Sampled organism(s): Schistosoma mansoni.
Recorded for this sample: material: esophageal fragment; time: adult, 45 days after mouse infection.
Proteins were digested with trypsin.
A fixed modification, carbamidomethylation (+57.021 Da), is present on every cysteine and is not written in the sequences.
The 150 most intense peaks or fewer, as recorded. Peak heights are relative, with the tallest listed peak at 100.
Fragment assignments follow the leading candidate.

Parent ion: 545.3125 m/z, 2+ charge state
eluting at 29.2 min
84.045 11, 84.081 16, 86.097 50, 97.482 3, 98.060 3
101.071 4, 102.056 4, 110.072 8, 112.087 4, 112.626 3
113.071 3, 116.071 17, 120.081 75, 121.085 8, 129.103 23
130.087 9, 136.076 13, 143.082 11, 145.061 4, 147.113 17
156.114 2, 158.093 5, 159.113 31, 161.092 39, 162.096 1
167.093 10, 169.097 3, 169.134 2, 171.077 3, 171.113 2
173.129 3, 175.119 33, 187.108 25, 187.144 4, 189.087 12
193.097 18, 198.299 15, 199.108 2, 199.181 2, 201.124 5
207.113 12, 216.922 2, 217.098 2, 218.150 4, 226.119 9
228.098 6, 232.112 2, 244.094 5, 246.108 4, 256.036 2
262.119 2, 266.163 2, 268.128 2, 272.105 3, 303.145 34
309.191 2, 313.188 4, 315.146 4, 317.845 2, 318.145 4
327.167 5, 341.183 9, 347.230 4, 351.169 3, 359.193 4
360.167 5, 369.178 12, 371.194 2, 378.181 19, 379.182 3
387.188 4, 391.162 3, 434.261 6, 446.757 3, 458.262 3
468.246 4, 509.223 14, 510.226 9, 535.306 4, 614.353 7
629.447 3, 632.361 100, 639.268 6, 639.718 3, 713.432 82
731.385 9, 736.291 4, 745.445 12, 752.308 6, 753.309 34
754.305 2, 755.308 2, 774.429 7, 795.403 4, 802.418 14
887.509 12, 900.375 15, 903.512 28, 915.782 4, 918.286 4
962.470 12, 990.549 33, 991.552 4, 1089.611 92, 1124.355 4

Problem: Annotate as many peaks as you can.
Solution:
y1 +K: 147.113
y3 +TV: 347.230
y4 +S: 434.261
y5 +T: 535.306
y6 +P: 632.361
y7 +L: 745.445
y9 +GT: 903.512
y10 +S: 990.549
b2 +VS: 187.108
b5 +GTL: 458.262
y1-H2O: 129.103
y1-NH3: 130.087
y6-H2O: 614.353
b2-H2O: 169.097
b3-H2O: 226.119
b4-H2O: 327.167
a2: 159.113
precursor: 1089.611
internal-SGT-H2O: 228.098
internal-SGT: 246.108
internal-SGTL: 359.193
internal-PTST: 387.188
imm K-NH3: 84.081
imm L/I: 86.097
y10 M+1: 991.552

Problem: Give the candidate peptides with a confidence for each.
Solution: VSGTLPTSTVK
Reliability: confident
Not ruled out: -